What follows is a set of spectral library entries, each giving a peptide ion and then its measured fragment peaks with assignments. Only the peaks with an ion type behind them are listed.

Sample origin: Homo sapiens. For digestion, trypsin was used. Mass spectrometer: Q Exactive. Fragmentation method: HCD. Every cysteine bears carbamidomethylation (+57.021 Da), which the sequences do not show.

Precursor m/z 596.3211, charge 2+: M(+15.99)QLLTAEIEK
<peaks>
101.0716	28 imm. Q
102.0557	20 imm. E
129.1026	51 y1-H2O
130.0865	27 y1-NH3
147.1132	50 y1
212.1034	32 b2-CH4SO
258.1456	26 y2-H2O
259.0759	27 b2-NH3
276.1021	100 b2
276.1546	30 y2
302.1355	16 int TAE
325.1878	28 b3-CH4SO
389.1858	78 b3
389.2387	32 y3
415.2198	22 int LTAE
518.2844	16 y4
564.3214	22 precursor-CH4SO(2+)
587.8106	11 precursor-NH3(2+)
589.3215	28 y5
690.3690	76 y6
803.4538	95 y7
916.5380	68 y8
1027.5680	18 y9-NH3
</peaks>
Reliability: 99%

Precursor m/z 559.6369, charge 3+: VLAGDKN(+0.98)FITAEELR
<peaks>
102.0557	28 imm. E
120.0814	67 imm. F
175.1198	36 y1
185.1655	100 a2
213.1604	47 b2
288.2038	29 y2
372.1890	11 int AGDK
417.2471	15 y3
546.2901	25 y4
617.3287	35 y5
718.3751	58 y6
732.8734	23 y13(2+)
831.4593	18 y7
846.4367	14 b8
978.5305	13 y8
1093.5565	23 y9
</peaks>
Reliability: 98%

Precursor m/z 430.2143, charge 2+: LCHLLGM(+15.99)
<peaks>
102.0557	21 y1-CH4SO
110.0719	57 imm. H
159.0770	96 y2-CH4SO
166.0535	74 y1
223.0752	89 y2
336.1588	10 y3
398.2128	19 precursor-CH4SO(2+)
411.1819	100 b3
496.2728	18 a4
522.3061	14 y5-CH4SO
524.2657	50 b4
694.3727	13 b6
</peaks>
Reliability: 98%